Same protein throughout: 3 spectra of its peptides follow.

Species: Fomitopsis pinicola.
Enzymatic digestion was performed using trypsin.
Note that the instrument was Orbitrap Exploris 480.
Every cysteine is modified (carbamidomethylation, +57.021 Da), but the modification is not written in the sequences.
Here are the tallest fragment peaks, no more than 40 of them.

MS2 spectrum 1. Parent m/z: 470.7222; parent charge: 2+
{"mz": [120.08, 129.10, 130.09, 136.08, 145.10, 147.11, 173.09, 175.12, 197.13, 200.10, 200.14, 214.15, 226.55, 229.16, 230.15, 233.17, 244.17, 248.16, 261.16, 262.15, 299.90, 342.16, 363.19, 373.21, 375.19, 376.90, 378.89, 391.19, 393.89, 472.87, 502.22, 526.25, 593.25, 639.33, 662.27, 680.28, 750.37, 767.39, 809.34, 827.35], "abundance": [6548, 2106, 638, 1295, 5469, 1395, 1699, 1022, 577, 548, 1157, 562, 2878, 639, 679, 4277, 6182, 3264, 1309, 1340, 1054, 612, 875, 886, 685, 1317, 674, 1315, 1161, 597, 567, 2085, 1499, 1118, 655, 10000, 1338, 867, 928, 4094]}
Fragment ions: 175.12 is y1 +R; 262.15 is y2 +S; 391.19 is y3 +E; 593.25 is y5 +SD; 680.28 is y6 +S; 827.35 is y7 +F; 261.16 is b2 +IF; 662.27 is y6-H2O; 809.34 is y7-H2O; 233.17 is a2; 120.08 is imm(F)
Possible peptides:
1. IFSSDESR (confident)

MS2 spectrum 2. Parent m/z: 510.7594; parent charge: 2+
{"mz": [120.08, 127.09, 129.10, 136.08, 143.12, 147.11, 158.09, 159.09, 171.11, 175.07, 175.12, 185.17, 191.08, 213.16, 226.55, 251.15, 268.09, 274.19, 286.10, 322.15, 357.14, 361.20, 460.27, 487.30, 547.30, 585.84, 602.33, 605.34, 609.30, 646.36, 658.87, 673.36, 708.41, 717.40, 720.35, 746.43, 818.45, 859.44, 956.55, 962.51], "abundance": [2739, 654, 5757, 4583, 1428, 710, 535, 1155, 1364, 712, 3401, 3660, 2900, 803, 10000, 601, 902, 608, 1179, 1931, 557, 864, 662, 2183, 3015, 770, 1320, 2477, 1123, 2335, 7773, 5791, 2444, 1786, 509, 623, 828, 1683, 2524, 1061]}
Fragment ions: 175.12 is y1 +R; 274.19 is y2 +V; 460.27 is y3 +W; 547.30 is y4 +S; 646.36 is y5 +V; 717.40 is y6 +A; 818.45 is y7 +T; 158.09 is y1-NH3; 286.10 is b3-H2O; 357.14 is b4-H2O; 175.07 is a2; 159.09 is imm(W)
Possible peptides:
1. DSTAVSWVR (confident)
Probably co-isolated: YWADLQAR, charge 2, m/z 511.76; its peaks: 487.30 is y4; 602.33 is y5; 673.36 is y6; 859.44 is y7

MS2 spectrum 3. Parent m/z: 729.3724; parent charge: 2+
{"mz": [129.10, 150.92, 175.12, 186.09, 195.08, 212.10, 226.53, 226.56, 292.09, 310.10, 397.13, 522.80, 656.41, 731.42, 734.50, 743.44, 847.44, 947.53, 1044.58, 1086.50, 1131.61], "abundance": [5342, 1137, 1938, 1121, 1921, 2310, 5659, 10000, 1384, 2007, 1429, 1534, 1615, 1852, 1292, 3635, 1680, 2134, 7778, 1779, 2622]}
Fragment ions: 175.12 is y1 +R; 656.41 is y6; 743.44 is y7 +S; 947.53 is y9 +GF; 1044.58 is y10 +P; 522.80 is y10++; 1131.61 is y11 +S; 212.10 is b2 +NP; 195.08 is b2-NH3; 310.10 is b3-NH3; 397.13 is b4-NH3
Possible peptides:
1. NPDSPGFSPAVTLR (confident)

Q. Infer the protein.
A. Phospholipase A-2-activating protein (FOMPIDRAFT_1038034, S8E0D1, Fomitopsis schrenkii).

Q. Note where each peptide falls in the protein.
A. DSTAVSWVR (33-41), NPDSPGFSPAVTLR (42-55), IFSSDESR (289-296).

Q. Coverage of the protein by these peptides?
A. The coverage comes to 31 of 827 residues, or 4%.